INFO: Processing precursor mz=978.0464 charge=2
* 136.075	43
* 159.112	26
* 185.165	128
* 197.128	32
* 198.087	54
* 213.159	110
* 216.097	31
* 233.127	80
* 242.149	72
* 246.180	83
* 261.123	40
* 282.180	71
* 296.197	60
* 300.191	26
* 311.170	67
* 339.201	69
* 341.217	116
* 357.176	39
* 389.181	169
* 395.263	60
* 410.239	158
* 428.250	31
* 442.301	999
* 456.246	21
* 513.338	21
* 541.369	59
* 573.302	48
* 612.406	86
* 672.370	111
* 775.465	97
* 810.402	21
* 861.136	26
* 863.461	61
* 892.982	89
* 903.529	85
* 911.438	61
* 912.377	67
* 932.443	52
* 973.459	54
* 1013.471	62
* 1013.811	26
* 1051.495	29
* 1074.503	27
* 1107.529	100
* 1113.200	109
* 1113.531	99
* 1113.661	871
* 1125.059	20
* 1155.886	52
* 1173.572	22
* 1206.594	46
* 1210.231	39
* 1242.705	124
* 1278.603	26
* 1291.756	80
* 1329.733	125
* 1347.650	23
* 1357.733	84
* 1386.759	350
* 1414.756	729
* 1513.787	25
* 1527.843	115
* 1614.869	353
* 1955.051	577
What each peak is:
246.180,y2
442.301,y4
541.369,y5
612.406,y6
775.465,y7
903.529,y8
1113.661,y10
1242.705,y11
1357.733,y12
1414.756,y13
1527.843,y14
1614.869,y15
213.159,b2
341.217,b3
428.250,b4
1513.787,b14
863.461,y16-NH3^2+
410.239,b4-H2O
185.165,a2
197.128,int VP
198.087,int QS-H2O
216.097,int QS
242.149,int LQ
296.197,int VPV
339.201,int PIQ
395.263,int VPVV
573.302,int PIQYA
672.370,int PIQYAV
136.075,imm. Y
Plausible peptides:
* VLQSLGS(fo)EPIQYAVPVVK (prob. 80%)
Observed mass: 1954.078 Da

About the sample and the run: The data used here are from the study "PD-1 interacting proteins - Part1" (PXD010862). Species of origin: Mus musculus. Conditions of this sample: material: CD4+ effector T cells; extract: Strep-Tactin affinity purification of PD-1 complexes. Proteins were cut into peptides with trypsin. Acquisition instrument: Orbitrap Fusion Lumos. Peaks come from MaxQuant's processed lists, in which most multiply charged fragments are given as 1+.